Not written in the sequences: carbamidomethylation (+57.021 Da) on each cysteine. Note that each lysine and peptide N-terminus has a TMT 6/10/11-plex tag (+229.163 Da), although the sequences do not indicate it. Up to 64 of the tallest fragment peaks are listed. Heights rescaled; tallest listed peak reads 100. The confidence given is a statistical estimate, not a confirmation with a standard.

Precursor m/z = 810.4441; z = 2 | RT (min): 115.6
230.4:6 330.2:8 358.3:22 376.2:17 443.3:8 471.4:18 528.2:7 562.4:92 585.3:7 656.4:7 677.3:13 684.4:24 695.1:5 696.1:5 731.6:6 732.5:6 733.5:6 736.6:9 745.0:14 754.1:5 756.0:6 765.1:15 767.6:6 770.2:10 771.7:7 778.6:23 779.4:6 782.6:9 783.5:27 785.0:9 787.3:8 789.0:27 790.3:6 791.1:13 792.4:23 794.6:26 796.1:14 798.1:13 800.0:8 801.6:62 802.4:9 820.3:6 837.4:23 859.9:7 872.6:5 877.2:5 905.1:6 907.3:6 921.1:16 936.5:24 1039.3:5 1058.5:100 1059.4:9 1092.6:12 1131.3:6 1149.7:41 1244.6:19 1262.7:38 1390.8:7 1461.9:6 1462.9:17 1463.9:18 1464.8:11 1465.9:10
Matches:
* QLGGVVCDGEK, confident
Mass error: -1.1 ppm
Bonds covered: 9 of 10
Protein match: RCG35090 (Pipox, A6HGZ4)
Position in protein: 164-174
Taxon: Rattus norvegicus
Neutral mass: 1618.874 Da
Order not shown by the fragments: G9-E10
Peaks accounted for: 1058.5 (b8); 562.4 (y3); 801.6 (p-H2O++); 1149.7 (y9); 1262.7 (y10); 783.5 (b6); 684.4 (b5); 936.5 (y6); 837.4 (y5); 358.3 (b1); 1244.6 (b10); 471.4 (b2); 376.2 (y1); 677.3 (y4); 1092.6 (y8); 1059.4 (b8 isotope); 443.3 (a2); 330.2 (a1); 656.4 (a5); 585.3 (b4)

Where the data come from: Biological source: Rattus norvegicus. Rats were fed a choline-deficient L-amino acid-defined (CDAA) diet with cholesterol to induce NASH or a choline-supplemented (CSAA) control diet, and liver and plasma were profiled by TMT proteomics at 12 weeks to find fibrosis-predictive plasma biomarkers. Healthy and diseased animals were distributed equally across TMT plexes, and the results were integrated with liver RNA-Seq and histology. The sample: strain: Han Wistar (RjHan:WI); time: 12 weeks on diet; diet: CDAA and CSAA animals mixed in one TMT plex. The proteins were cleaved with trypsin. MS2 spectra: CID, acquired on Orbitrap Fusion Lumos. Fragment masses are of low resolution, good to about 0.5 m/z.